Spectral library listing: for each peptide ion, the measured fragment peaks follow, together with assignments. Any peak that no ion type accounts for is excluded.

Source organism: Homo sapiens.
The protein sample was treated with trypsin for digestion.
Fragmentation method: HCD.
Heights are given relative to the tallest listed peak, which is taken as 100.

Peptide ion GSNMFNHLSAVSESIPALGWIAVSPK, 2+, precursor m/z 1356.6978
129.103	6	y1-H2O
147.113	9	y1
169.098	6	internal PA
226.155	8	y2-H2O
244.166	41	y2
282.182	6	internal IPA
331.198	60	y3
430.267	15	y4
501.305	40	y5
525.285	10	internal PALGW
614.390	20	y6
638.370	12	internal PALGWI
771.292	6	b7-NH3
788.312	38	b7
800.471	9	y7
857.496	26	y8
873.404	20	a8
884.378	13	b8-NH3
901.402	74	b8
970.580	8	y9
988.434	25	b9
1041.455	18	b10-H2O
1059.469	29	b10
1138.665	100	y11
1141.512	5	b11-NH3
1158.539	56	b11
1245.568	11	b12
1251.753	8	y12
1338.776	19	y13
1347.706	18	p-H2O^2+
1348.199	38	p-NH3^2+
1374.621	13	b13
1443.636	8	b14-H2O
1461.645	16	b14
1554.856	45	y15
1556.714	36	b15-H2O
1574.730	50	b15
1653.934	19	y16
1724.955	15	y17
1742.822	8	b17
1811.994	38	y18
1855.909	10	b18
1925.095	17	y19
2212.082	8	b21
2382.201	6	b23
Conf.: confident, 99%